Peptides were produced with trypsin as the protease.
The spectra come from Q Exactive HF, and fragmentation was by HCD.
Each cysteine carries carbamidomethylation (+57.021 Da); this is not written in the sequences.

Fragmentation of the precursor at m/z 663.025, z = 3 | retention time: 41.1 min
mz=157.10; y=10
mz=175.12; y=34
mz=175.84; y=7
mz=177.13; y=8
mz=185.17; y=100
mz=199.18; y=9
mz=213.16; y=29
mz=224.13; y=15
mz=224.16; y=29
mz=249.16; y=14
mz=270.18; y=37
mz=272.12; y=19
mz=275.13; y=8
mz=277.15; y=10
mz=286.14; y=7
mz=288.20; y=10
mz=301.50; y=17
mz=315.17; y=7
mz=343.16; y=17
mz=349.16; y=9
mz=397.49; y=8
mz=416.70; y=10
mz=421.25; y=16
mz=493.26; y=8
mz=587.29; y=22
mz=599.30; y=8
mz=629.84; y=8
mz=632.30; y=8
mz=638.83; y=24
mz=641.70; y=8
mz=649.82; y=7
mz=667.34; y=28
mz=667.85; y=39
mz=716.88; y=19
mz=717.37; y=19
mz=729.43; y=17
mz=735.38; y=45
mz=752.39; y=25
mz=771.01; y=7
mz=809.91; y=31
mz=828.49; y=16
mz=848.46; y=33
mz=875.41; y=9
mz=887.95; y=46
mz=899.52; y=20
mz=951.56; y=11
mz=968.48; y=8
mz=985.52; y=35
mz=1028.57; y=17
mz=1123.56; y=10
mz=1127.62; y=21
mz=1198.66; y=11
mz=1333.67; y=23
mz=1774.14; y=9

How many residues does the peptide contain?
Its length is 20 residues.

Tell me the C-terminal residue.
Arginine, i.e. R.

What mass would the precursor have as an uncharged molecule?
1986.053 Da; that is (m/z − 1.00728) times 3.

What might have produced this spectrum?
VIGVDAVGPGHHLGGAEFVR, very strong

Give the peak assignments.
y1 = 175.12, y3 = 421.25, y7 = 735.38, y8 = 848.46, y9 = 985.52, y9^2 = 493.26, y12^2 = 638.83, y13 = 1333.67, y13^2 = 667.34, y14^2 = 716.88, y15^2 = 752.39, y16^2 = 809.91, y18^2 = 887.95, b2 = 213.16, b3 = 270.18, y7-H2O = 717.37, y9-NH3 = 968.48, a2 = 185.17, internal GV = 157.10, internal GVD = 272.12, internal VDA = 286.14, internal GVDA = 343.16, internal GPGH = 349.16, y13^2 M+1 = 667.85

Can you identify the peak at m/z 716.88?
m/z 716.88 is identified as y14^2, representing the last 14 residues (VGPGHHLGGAEFVR), charge 2+.